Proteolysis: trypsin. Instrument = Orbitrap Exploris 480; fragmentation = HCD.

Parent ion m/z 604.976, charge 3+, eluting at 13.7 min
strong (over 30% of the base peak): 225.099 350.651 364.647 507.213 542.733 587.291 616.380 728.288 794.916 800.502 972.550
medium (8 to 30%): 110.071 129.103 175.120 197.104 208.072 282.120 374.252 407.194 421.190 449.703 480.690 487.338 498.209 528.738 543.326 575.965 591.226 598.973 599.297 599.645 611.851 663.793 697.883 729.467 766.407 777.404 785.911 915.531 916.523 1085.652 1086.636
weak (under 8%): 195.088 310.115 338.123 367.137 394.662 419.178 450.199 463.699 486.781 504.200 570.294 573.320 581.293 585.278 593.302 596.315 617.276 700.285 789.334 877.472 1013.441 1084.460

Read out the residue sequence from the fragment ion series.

Precursor m/z 604.976, charge 3+, neutral mass 1811.906 Da.

y ladder, starting at 19.018 for water plus a proton, read from the C-terminus:
y1 175.120: +156.102 = R
y3 374.252: +199.132 = a gap consistent with A + K
y4 487.338: +113.086 = L/I
y5 616.380: +129.042 = E
y6 729.467: +113.087 = L/I
y7 800.502: +71.035 = A
y8 915.531: +115.029 = D
y9 972.550: +57.019 = G
Subtract the last y ion from the whole peptide (MH+): 840.36 = residues not identified by this step

The b series is read from the N-terminus and starts from a proton (1.007):
b2 225.099: +224.092 = a gap consistent with H + S
b3 282.120: +57.021 = G
b4 419.178: +137.058 = H
b6 591.226: +172.048 = a gap consistent with D + G
b7 728.288: +137.062 = H
b ion 1084.460: +356.172 = residues not identified by this step

Between the cleavages of b 728.288 and y 972.550, by the precursor mass: 113.08 = L/I

Partial sequence: <224.092>GH<172.048>HLGDALEL<199.132>R. Each L may be isoleucine.

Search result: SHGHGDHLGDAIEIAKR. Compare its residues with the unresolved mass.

224.092 = SH (calculated 224.091)
172.048 = GD (calculated 172.048)
199.132 = AK (calculated 199.132)
Its calculated mass is 1811.903 Da, and the precursor gives 1811.906.

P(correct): 99%
Marked peaks:
- 110.07: immonium H
- 175.12: y1+
- 195.09: internal HG
- 197.10: a2+
- 225.10: b2+
- 282.12: b3+
- 310.12: internal HGD
- 364.65: b7++
- 367.14: internal GHGD
- 374.25: y3+
- 419.18: b4+
- 421.19: b8++
- 449.70: b9++
- 486.78: y9++
- 487.34: y4+
- 498.21: b10-H2O++
- 507.21: b10++
- 542.73: b11++
- 543.33: y10++
- 575.97: y16+++
- 591.23: b6+
- 598.97: precursor-H2O+++
- 599.30: precursor-NH3+++
- 611.85: y11++
- 616.38: y5+
- 663.79: b13++
- 697.88: y13++
- 728.29: b7+
- 729.47: y6+
- 766.41: y14++
- 785.91: y15-H2O++
- 794.92: y15++
- 800.50: y7+
- 915.53: y8+
- 972.55: y9+
- 1084.46: b11+